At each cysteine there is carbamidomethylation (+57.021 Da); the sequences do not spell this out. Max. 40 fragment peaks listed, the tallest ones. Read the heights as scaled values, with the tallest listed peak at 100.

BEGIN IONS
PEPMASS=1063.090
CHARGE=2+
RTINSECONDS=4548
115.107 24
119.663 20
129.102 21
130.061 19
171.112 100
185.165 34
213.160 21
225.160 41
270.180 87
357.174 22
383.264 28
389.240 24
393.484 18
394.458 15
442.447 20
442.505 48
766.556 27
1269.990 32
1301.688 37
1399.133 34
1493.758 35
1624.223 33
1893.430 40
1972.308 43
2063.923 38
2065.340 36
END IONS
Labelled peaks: 171.11 b2, 270.18 b3, 1301.69 y12, 383.26 b4, 389.24 y3, 357.17 internal-EIN, 129.10 y1-H2O
Match: VAVIVNDIGEINIDASLIEK (0.90)
Elemental formula: C94H161N23O32 | Cleavages seen: 5 of 19 | Neutral mass: 2124.165 Da | Order not shown by the fragments: V1-A2, V5-I8, G9-L17, I18-K20

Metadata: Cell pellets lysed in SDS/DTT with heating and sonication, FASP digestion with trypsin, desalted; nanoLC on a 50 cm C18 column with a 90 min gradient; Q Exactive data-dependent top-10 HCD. Recorded for this sample: material: cell pellet. Proteins were digested with trypsin. Note that the instrument was Q Exactive.